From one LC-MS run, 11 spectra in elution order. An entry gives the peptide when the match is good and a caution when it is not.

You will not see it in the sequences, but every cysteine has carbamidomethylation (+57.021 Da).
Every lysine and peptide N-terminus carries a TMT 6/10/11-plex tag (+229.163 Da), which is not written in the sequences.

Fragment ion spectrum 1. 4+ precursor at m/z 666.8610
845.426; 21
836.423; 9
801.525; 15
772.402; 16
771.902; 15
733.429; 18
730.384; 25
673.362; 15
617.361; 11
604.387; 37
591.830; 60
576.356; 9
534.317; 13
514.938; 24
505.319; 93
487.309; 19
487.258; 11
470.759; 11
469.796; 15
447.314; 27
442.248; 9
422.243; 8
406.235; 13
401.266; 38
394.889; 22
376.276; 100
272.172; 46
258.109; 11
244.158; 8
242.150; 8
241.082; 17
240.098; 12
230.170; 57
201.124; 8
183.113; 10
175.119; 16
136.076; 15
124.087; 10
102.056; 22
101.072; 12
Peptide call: VKDHEDYNTELQEVEK at M+1, confident
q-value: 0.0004 | Protein match: Nesprin-1 (Syne1, Q6ZWR6) | Protein's organism: Mus musculus | Observed mass: 2663.415 Da (M+1 peak)
Ions assigned: y1 at 376.28, y2 at 505.32, y3 at 604.39, y4 at 733.43, b3 at 801.53, b3++ at 401.27, b4++ at 469.80, b5++ at 534.32, b6++ at 591.83, b6+++ at 394.89, b7++ at 673.36, b8++ at 730.38, b8+++ at 487.26, b10++ at 845.43, y2-H2O at 487.31, y2-H2O++ at 244.16, y5-H2O++ at 422.24, b9-H2O++ at 771.90, b9-NH3++ at 772.40, b10-H2O++ at 836.42, internal-QE-H2O at 240.10, internal-LQ at 242.15, internal-QE at 258.11, immonium Q at 101.07, immonium E at 102.06, immonium Y at 136.08, cleaved tag at 230.17

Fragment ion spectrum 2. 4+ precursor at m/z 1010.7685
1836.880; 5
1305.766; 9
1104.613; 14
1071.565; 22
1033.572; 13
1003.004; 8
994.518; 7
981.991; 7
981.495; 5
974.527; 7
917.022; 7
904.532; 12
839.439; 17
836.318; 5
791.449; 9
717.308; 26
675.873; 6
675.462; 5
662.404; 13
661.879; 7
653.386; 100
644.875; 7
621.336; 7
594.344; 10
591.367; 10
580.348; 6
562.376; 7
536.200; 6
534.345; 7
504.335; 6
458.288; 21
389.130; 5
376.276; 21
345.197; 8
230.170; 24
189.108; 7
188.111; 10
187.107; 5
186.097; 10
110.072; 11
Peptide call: VGKGDSGQYTCQATN[Deamidated]DVGKDM[Oxidation]CSAQLSVK at M+2, unlikely or VGKGDSGQYTCQ[Deamidated]ATNDVGKDM[Oxidation]CSAQLSVK at M+2, unlikely or VGKGDSGQYTCQATNDVGKDM[Oxidation]CSAQ[Deamidated]LSVK at M+2, unlikely
Observed mass: 4039.045 Da (M+2 peak)
Ions assigned under the best match: y1 at 376.28, y3 at 562.38, y4 at 675.46, b5++ at 458.29, b8++ at 594.34, b9++ at 675.87, cleaved tag at 230.17

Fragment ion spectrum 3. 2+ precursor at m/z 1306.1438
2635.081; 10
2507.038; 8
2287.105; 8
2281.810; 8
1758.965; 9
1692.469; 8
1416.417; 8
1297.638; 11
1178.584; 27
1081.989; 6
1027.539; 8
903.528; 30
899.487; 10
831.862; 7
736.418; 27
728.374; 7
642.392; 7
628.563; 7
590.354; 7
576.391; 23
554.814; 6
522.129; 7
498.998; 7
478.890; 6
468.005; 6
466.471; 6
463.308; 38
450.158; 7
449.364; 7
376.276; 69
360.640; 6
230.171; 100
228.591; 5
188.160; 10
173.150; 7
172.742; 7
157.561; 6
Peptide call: SKNDCDEEFQYCLSK at M+1, confident
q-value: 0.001 | Protein match: Group XIIA secretory phospholipase A2 (Pla2g12a, Q9EPR2) | Protein's organism: Mus musculus | Observed mass: 2610.273 Da (M+1 peak)
Ions assigned: y1 at 376.28, y2 at 463.31, y3 at 576.39, y4 at 736.42, y5 at 899.49, y6 at 1027.54, b4 at 903.53, b6 at 1178.58, cleaved tag at 230.17

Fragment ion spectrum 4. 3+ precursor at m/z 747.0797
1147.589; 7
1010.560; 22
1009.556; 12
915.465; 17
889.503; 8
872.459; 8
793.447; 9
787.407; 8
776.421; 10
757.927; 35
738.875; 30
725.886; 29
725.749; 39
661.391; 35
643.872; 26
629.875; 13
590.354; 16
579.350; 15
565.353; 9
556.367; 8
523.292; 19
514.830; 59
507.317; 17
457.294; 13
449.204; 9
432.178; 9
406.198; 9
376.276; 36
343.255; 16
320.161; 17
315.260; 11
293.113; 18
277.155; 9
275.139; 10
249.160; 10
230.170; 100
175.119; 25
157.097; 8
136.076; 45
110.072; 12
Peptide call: LNVKN[Deamidated]EELDAM[Oxidation]MK, confident
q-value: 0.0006 | Observed mass: 2238.217 Da
Ions assigned: y1 at 376.28, y2 at 507.32, b1 at 343.26, b2 at 457.29, b3 at 556.37, b5++ at 514.83, b6++ at 579.35, b7++ at 643.87, b9++ at 757.93, b10++ at 793.45, y3-CH4SO at 590.35, y4-CH4SO at 661.39, y5-CH4SO at 776.42, y6-CH4SO at 889.50, y8-CH4SO at 1147.59, a1 at 315.26, precursor-CH4SO+++ at 725.75, cleaved tag at 230.17

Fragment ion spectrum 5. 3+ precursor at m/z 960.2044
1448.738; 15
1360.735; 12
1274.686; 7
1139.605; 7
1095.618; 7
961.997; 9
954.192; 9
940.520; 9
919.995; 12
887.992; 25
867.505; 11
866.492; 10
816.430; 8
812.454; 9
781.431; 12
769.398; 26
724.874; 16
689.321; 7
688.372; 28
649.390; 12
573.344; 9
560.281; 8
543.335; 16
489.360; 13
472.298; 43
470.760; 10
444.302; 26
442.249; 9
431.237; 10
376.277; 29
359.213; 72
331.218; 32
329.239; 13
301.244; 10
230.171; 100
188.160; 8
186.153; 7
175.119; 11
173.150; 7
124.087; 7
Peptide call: TLEDQLSEVKTKEEEQQR at M+1, possible or TLEDQVSELKTKEEEQQR at M+1, possible
Observed mass: 2877.591 Da (M+1 peak)
Ions assigned under the best match: y1 at 175.12, y3 at 431.24, y4 at 560.28, y5 at 689.32, y14++ at 1095.62, b1 at 331.22, b2 at 444.30, b3 at 573.34, b4 at 688.37, b5 at 816.43, precursor-NH3+++ at 954.19, cleaved tag at 230.17

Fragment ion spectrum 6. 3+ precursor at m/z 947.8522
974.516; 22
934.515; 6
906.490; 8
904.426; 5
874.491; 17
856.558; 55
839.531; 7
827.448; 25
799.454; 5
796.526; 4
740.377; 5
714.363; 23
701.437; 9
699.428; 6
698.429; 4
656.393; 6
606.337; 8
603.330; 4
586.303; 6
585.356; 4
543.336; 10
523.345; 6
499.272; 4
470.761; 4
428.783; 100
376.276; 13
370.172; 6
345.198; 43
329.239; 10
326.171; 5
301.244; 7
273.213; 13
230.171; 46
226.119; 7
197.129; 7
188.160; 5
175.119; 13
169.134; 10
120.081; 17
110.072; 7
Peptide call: DPGSQLFPVEGNASQIDPQVKR at M+1, probable
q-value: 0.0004 | Protein match: Cardiac-enriched FHL2-interacting protein (CEFIP, D3Z1D3) | Protein's organism: Mus musculus | Observed mass: 2840.535 Da (M+1 peak)
Ions assigned: y1 at 175.12, y5 at 856.56, y5++ at 428.78, b1 at 345.20, b3 at 499.27, b4 at 586.30, b5 at 714.36, b6 at 827.45, b7 at 974.52, y5-NH3 at 839.53, a6 at 799.45, internal-PV-CO at 169.13, internal-PV at 197.13, internal-PQ at 226.12, internal-PVE at 326.17, internal-PGSQ at 370.17, immonium F at 120.08, cleaved tag at 230.17

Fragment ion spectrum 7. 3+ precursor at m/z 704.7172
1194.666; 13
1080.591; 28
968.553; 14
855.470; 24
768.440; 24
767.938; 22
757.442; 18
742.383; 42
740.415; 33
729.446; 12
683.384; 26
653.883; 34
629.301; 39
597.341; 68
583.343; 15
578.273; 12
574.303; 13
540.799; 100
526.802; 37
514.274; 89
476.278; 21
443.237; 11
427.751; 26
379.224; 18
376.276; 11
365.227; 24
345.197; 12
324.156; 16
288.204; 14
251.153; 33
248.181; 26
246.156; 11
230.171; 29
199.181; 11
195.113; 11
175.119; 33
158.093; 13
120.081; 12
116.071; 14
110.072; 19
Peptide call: DRLE[Methyl]PPELILDANM[Oxidation]AR, probable
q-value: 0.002 | Protein match: Titin (Ttn, A2ASS6) | Protein's organism: Mus musculus | Observed mass: 2111.130 Da
Ions assigned: y1 at 175.12, y2 at 246.16, y5 at 578.27, b1 at 345.20, b2++ at 251.15, b4 at 757.44, b4++ at 379.22, b5++ at 427.75, b6++ at 476.28, b7 at 1080.59, b7++ at 540.80, b8++ at 597.34, b9++ at 653.88, b11++ at 767.94, y1-NH3 at 158.09, y4-CH4SO at 443.24, y5-CH4SO at 514.27, y6-CH4SO at 629.30, y7-CH4SO at 742.38, y8-CH4SO at 855.47, y9-CH4SO at 968.55, b4-NH3 at 740.42, a4 at 729.45, precursor-CH4SO+++ at 683.38, internal-PP at 195.11, internal-PPE at 324.16, cleaved tag at 230.17, b11++ iso1 at 768.44

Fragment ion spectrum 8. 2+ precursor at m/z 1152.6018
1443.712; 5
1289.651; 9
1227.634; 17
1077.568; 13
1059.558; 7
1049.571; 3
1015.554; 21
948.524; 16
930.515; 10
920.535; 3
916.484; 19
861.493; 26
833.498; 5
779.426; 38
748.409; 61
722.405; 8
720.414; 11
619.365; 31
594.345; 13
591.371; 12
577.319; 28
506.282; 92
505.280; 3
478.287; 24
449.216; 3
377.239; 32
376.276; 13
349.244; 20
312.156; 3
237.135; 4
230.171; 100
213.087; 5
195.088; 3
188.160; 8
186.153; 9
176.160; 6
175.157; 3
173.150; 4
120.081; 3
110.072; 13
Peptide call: FEIELSEPDVHGQW[Dioxidation]K, probable
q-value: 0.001 | Protein match: Titin (Ttn, A2ASS6) | Protein's organism: Mus musculus | Observed mass: 2303.189 Da
Ions assigned: y1 at 376.28, y2 at 594.35, y3 at 722.41, y4 at 779.43, y5 at 916.48, y6 at 1015.55, y8 at 1227.63, y10 at 1443.71, b1 at 377.24, b2 at 506.28, b3 at 619.37, b4 at 748.41, b5 at 861.49, b6 at 948.52, b7 at 1077.57, b9 at 1289.65, y2-NH3 at 577.32, b6-H2O at 930.52, b7-H2O at 1059.56, a1 at 349.24, a2 at 478.29, a3 at 591.37, a4 at 720.41, a5 at 833.50, a6 at 920.54, a7 at 1049.57, internal-HG at 195.09, internal-PD at 213.09, internal-VH at 237.14, internal-PDV at 312.16, internal-PDVH at 449.22, immonium H at 110.07, immonium F at 120.08, cleaved tag at 230.17

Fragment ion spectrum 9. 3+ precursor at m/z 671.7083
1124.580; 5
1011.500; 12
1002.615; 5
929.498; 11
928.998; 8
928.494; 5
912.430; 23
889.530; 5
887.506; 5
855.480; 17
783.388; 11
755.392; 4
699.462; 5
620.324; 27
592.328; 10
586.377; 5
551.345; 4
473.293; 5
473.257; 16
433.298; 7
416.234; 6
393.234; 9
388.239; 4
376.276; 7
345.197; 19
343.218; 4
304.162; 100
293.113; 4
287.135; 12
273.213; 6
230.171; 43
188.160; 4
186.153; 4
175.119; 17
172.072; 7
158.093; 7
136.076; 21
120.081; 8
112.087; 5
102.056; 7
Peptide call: unidentified
Observed mass: 2012.103 Da

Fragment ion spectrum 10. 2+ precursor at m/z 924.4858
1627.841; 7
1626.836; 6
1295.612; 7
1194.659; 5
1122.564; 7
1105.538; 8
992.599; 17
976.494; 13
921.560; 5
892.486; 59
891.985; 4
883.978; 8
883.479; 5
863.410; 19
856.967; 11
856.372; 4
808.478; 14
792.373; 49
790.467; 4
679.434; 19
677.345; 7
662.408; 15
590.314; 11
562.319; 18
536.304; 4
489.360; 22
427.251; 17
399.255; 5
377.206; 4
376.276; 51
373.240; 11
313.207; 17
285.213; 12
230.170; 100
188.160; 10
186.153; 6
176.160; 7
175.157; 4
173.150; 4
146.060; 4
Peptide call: M[Oxidation]NYSDAIEW[Trp->Kynurenin]LK, probable
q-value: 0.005 | Protein match: Asparagine--tRNA ligase, cytoplasmic (Nars1, Q8BP47) | Protein's organism: Mus musculus | Observed mass: 1846.957 Da
Ions assigned: y1 at 376.28, y2 at 489.36, y3 at 679.43, y4 at 808.48, y5 at 921.56, y6 at 992.60, y8 at 1194.66, b1 at 377.21, b5 at 856.37, y3-NH3 at 662.41, y4-H2O at 790.47, b2-CH4SO at 427.25, b3-CH4SO at 590.31, b4-CH4SO at 677.35, b5-CH4SO at 792.37, b6-CH4SO at 863.41, b7-CH4SO at 976.49, b8-CH4SO at 1105.54, b9-CH4SO at 1295.61, precursor-CH4SO++ at 892.49, cleaved tag at 230.17

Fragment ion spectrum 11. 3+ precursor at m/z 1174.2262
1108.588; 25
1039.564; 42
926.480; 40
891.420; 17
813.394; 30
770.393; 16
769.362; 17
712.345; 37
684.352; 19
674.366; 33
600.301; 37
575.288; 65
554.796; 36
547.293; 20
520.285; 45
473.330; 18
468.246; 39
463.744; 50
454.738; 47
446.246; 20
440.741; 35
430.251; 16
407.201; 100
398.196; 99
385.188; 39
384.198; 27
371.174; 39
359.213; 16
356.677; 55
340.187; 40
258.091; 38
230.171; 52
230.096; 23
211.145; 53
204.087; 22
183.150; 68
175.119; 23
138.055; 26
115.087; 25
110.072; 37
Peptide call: ESEHTLLCPLEQVPCLNSEYGCPLSMAR at M+1, probable
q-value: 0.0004 | Protein match: F-box only protein 40 (Fbxo40, P62932) | Protein's organism: Mus musculus | Observed mass: 3519.657 Da (M+1 peak)
Ions assigned: y1 at 175.12, y6 at 674.37, y8 at 891.42, b1 at 359.21, b2 at 446.25, b3 at 575.29, b4 at 712.35, b4++ at 356.68, b5 at 813.39, b5++ at 407.20, b6 at 926.48, b6++ at 463.74, b7 at 1039.56, b7++ at 520.29, b8++ at 600.30, b5-H2O++ at 398.20, b6-H2O++ at 454.74, a3 at 547.29, a4 at 684.35, internal-PL-CO at 183.15, internal-PL at 211.15, internal-CP-CO at 230.10, internal-CP at 258.09, internal-PLE at 340.19, internal-LCP at 371.17, internal-PLEQ at 468.25, immonium H at 110.07, cleaved tag at 230.17

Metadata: Taxonomy: Mus musculus. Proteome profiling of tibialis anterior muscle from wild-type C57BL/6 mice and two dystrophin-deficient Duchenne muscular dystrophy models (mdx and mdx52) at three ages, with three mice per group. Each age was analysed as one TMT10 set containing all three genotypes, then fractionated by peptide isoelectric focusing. Experimental condition: strain: C57BL/6 background; material: tibialis anterior muscle; health: mixed: healthy and Duchenne muscular dystrophy models; time: 16 weeks of age; multiplexed genotypes: wild type, mdx, mdx52 (3 mice each); fraction: IEF fraction 43. Enzyme: trypsin. Mass spectrometer: Q Exactive. Fragmentation method: HCD.